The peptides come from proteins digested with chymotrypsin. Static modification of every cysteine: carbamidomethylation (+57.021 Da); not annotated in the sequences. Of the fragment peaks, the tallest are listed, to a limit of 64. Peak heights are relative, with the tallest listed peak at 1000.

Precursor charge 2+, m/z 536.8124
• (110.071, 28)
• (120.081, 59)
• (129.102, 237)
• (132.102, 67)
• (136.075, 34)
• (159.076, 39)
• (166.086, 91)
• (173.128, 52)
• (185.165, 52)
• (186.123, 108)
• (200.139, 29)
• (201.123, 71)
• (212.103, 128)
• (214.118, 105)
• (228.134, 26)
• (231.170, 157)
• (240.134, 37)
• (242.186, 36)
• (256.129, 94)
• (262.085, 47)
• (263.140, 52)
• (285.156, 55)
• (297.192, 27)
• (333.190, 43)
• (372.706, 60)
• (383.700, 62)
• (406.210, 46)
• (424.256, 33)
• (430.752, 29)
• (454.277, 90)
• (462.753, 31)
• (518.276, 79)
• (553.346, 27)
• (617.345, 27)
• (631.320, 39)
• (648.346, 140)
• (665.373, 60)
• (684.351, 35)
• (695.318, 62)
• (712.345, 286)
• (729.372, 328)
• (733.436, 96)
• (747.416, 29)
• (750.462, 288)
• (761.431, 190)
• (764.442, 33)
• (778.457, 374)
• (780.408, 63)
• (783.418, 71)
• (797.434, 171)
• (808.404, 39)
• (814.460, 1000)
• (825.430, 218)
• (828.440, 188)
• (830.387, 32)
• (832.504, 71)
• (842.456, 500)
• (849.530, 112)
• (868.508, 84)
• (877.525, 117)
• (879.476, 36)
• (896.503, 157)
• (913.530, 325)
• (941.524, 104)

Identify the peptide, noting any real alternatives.
KKNM[Oxidation]PNIVL
ID confidence: very high, 99%
Could also be: nothing close

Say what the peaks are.
132.10	y1
231.17	y2
518.28	b4
729.37	b6
842.46	b7
941.52	b8
454.28	b4-CH4SO
665.37	b6-CH4SO
712.35	b6-NH3
778.46	b7-CH4SO
825.43	b7-NH3
877.53	b8-CH4SO
462.75	b8-NH3++
814.46	a7
913.53	a8
424.26	int. PNIV

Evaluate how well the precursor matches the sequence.
-0.7 ppm, based on a calculated m/z of 536.8128.

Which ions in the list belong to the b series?
b4, b6, b7 and b8.